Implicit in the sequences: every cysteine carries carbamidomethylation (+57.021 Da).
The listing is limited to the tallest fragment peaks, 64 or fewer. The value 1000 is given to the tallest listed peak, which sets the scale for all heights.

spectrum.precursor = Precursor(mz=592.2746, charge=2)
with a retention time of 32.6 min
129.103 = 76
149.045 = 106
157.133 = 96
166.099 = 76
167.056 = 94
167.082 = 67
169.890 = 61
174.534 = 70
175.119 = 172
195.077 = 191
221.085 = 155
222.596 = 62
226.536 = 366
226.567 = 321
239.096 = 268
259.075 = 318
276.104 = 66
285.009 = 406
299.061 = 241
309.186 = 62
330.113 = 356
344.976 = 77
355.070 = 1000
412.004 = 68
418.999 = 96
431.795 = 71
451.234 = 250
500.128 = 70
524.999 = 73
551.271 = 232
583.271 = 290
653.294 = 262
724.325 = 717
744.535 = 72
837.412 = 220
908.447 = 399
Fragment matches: y1+ (175.119), b2-NH3+ (259.075), b2+ (276.104), b3-NH3+ (330.113), y3+ (451.234), precursor-H2O++ (583.271), y5+ (653.294), y6+ (724.325), y7+ (837.412), y8+ (908.447)
Match: QM[+15.9949]AIASDFER - very high
Mods: oxidation on M2 | Theoretical neutral mass: 1182.5339 Da | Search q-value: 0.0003 | Neutral mass: 1182.535 Da | Residues the ladder does not order: Q1-M2, S6-D7, F8-E9

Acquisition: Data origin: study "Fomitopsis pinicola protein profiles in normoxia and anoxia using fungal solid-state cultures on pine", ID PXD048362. The sample material stems from Fomitopsis pinicola. The sample was digested using trypsin. The instrument in this experiment was Orbitrap Exploris 480.